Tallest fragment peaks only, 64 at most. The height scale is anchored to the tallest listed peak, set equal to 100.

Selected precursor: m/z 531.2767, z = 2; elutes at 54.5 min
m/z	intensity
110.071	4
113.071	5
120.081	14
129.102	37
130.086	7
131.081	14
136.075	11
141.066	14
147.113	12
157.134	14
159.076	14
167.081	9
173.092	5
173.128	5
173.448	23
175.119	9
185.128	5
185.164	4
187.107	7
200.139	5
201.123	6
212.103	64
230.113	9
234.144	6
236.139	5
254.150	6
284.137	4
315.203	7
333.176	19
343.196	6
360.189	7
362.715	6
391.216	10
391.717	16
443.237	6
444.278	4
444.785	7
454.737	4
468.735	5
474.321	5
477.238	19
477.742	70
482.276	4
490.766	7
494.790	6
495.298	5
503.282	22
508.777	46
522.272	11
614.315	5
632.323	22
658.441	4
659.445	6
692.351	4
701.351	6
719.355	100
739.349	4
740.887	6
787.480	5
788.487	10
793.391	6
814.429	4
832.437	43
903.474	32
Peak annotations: 147.113: y1 +K; 333.176: y3 +GE; 503.282: y5 +GI; 632.323: y6 +E; 719.355: y7 +S; 832.437: y8 +L; 903.474: y9 +A; 159.076: b2 +GT; 230.113: b3 +A; 343.196: b4 +L; 129.102: y1-H2O; 130.086: y1-NH3; 614.315: y6-H2O; 701.351: y7-H2O; 814.429: y8-H2O; 443.237: y9-H2O^2; 141.066: b2-H2O; 212.103: b3-H2O; 131.081: a2; 315.203: a4; 522.272: precursor-H2O^2; 157.134: internal AL-CO; 173.092: internal TA; 173.128: internal LS-CO; 185.128: internal AL; 201.123: internal LS
Sequences that fit:
1) GTALSEGIGEK - 0.99
Mods: none | Molecular formula: C44H76N12O18 | Calculated monoisotopic mass: 1060.5401 Da

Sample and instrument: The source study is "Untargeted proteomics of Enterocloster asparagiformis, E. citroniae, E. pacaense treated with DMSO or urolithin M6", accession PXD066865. Study of urolithin metabolism by gut Enterocloster species. Cultures of E. asparagiformis, E. citroniae and E. pacaense were treated with urolithin M6 or DMSO vehicle, and untargeted proteomics was used to find proteins induced by the urolithin, leading to a 10-hydroxy urolithin dehydroxylase operon (uxd). The sample: material: cell lysate; treatment: vehicle (DMSO); time: 4 h. enzyme=trypsin. These spectra were measured on Orbitrap Fusion.